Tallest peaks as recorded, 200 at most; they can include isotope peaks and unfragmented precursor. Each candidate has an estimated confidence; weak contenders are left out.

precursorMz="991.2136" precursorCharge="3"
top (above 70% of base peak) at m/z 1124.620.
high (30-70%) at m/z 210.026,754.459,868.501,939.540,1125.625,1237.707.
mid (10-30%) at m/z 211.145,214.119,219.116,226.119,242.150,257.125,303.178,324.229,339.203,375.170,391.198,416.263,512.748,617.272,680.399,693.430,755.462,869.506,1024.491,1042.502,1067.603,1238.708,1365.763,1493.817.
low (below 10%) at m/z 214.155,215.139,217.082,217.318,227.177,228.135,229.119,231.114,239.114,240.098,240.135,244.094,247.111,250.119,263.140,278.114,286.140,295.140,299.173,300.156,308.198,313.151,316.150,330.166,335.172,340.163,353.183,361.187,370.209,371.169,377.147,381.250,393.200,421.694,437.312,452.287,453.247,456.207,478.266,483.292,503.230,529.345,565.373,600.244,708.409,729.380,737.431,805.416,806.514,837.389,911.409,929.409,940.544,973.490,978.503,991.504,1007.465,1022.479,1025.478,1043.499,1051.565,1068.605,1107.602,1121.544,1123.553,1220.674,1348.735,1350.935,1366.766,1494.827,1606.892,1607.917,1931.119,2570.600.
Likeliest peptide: M(ox)VQQNPQSLPLLLQQLGQANPQLLQR
Match probability: 99%
Modified residues: oxidation on M1
Chemical formula: C129H219N39O39S
Monoisotopic mass: 2970.6073 Da
Backbone bonds with an ion: 17 of 25
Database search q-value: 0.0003
Ion assignments:
1124.620	y10
754.459	y6
939.540	y8
868.501	y7
1237.707	y11
1125.625	y10 13C
324.229	LPL internal
617.272	b5
1365.763	y12
211.145	LP internal
226.119	PQ internal
1042.502	b9
1238.708	y11 13C
755.462	y6 13C
375.170	b3
303.178	y2
242.150	LQ internal
1493.817	y13
416.263	y3
257.125	QQ internal
1024.491	b9-H2O
219.116	a2
1067.603	y9
693.430	PLLLQQ internal
339.203	PQL internal
869.506	y7 13C
737.431	y6-NH3
1068.605	y9 13C
529.345	y4
1043.499	b9 13C
1366.766	y12 13C
370.209	LQQ internal
565.373	PLLLQ internal
940.544	y8 13C
1348.735	y12-NH3
483.292	LLQQ internal
228.135	VQ internal
371.169	QQN internal
911.409	b8-H2O
452.287	PQLL internal
247.111	b2
600.244	b5-NH3
1121.544	b10-H2O
1220.674	y11-NH3
299.173	QLG internal
227.177	LL internal
313.151	PQS internal
437.312	LPLL internal
978.503	b9-CH4SO
929.409	b8
1025.478	b9-NH3
1107.602	y10-NH3
295.140	PQS-H2O internal
340.163	QNP internal
1494.827	y13 13C
214.155	LQ-CO internal
503.230	b4
453.247	NPQL internal

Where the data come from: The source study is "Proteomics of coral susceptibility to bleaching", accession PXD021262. Sample details: organism: Montipora capitata; material: coral tissue and skeletal matrix. Proteolysis was carried out with trypsin. The peptide ions were fragmented by HCD; the mass spectrometer was Q Exactive.